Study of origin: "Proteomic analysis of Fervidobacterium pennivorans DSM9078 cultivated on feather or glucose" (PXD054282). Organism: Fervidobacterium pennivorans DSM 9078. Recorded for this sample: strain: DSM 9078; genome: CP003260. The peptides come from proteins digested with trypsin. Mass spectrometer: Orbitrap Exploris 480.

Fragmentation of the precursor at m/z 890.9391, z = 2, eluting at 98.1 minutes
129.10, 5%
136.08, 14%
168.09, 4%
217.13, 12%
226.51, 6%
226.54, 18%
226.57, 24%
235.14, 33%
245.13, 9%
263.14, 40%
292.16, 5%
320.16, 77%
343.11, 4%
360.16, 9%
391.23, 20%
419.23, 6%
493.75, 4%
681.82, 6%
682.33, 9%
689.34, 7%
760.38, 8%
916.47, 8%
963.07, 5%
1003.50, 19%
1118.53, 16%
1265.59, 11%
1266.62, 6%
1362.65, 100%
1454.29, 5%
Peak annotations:
* 1362.65 = y12
* 320.16 = b3
* 263.14 = b2
* 235.14 = a2
* 391.23 = a4
* 1003.50 = y9
* 1118.53 = y10
* 136.08 = immonium Y
* 1265.59 = y11
* 245.13 = b2-H2O
* 360.16 = internal-PFD
* 682.33 = y12 2+ isotope
* 916.47 = y8
* 760.38 = y6
* 689.34 = y5
* 419.23 = b4
* 681.82 = y12 2+
* 292.16 = a3
Interpretation: VYGVPFDSGVAGFFYR
Confidence: confident
Chemical formula: C87H117N19O22 | Error: +0.9 ppm | Explained intensity: 81% | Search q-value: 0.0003 | Precursor neutral mass: 1779.864 Da | Order not fixed by the main ion series: V1-Y2, G9-V10, G12-R16